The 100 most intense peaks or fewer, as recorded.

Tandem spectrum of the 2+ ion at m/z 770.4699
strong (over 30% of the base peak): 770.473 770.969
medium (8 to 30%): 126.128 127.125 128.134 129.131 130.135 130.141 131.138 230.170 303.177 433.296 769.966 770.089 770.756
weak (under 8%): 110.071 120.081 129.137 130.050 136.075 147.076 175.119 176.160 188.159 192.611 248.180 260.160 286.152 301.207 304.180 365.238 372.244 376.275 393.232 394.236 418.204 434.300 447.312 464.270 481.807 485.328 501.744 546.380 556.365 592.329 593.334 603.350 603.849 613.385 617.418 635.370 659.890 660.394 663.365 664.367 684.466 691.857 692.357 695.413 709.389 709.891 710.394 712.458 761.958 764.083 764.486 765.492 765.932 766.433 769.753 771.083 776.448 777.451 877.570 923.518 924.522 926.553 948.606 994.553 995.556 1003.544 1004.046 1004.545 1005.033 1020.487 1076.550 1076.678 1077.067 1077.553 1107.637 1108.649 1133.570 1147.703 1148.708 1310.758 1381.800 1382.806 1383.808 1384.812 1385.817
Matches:
1. [TMT6plex]-YAQALFALGK[TMT6plex]	0.99
Theoretical neutral mass: 1538.9226 Da | Intensity explained: 38% | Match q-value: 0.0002
Peak assignments: 130.14 reporter, 230.17 whole tag, 131.14 reporter, 129.13 reporter, 126.13 reporter, 127.13 reporter, 128.13 reporter, 130.14 reporter, 433.30 y2, 393.23 b1, 663.37 b4, 617.42 y4, 764.49 y5, 376.28 y1, 776.45 b5, 592.33 b3, 546.38 y3, 464.27 b2, 994.55 b7, 877.57 y6, 923.52 b6, 1147.70 y9, 365.24 a1, 120.08 F immonium, 948.61 y7, 761.96 p-NH3++, 1107.64 b8, 136.08 Y immonium, 777.45 b5 isotope, 1148.71 y9 isotope, 765.49 y5 isotope, 995.56 b7 isotope, 664.37 b4 isotope, 924.52 b6 isotope, 129.14 reporter, 593.33 b3 isotope, 434.30 y2 isotope, 635.37 a4, 1108.65 b8 isotope, 394.24 b1 isotope

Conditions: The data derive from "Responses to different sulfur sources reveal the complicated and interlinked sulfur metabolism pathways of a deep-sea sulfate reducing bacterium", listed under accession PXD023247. This sample is of Oceanidesulfovibrio marinus origin. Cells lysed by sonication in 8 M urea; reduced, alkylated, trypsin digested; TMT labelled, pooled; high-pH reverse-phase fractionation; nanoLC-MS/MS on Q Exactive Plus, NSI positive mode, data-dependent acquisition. The sample: run type: fraction series; strain: CS1; material: cells. Digested with trypsin. Setup: Q Exactive Plus, HCD.